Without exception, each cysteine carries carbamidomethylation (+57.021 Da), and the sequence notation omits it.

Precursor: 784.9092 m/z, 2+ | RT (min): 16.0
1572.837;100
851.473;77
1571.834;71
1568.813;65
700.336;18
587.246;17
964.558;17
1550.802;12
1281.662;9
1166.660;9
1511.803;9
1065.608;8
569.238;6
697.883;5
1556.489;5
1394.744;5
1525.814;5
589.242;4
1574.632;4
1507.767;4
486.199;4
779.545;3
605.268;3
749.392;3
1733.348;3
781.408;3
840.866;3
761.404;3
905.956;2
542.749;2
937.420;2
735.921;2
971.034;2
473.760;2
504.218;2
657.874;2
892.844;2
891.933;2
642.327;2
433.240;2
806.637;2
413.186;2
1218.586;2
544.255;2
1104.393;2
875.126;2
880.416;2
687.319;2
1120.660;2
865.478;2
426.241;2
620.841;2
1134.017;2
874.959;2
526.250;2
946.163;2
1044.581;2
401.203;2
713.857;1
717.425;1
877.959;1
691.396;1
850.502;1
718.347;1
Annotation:
y7+: 851.473
y7++: 426.241
y8+: 964.558
y9+: 1065.608
y10+: 1166.660
y11+: 1281.662
y12+: 1394.744
y12++: 697.883
b4+: 504.218
b5+: 605.268
b6+: 718.347
b4-H2O+: 486.199
b5-H2O+: 587.246
b6-H2O+: 700.336
parent+: 1568.813
Plausible peptides:
1. (carb)-MIDTTLPLTDIHR (prob. 80%)
Observed mass: 1567.804 Da

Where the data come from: Species: Escherichia coli. Sample details: material: affinity-purified GFP-mCherry reporter protein; extract: trypsin and chymotrypsin digest. Proteins were digested with trypsin. The experiment used timsTOF Pro as its mass spectrometer.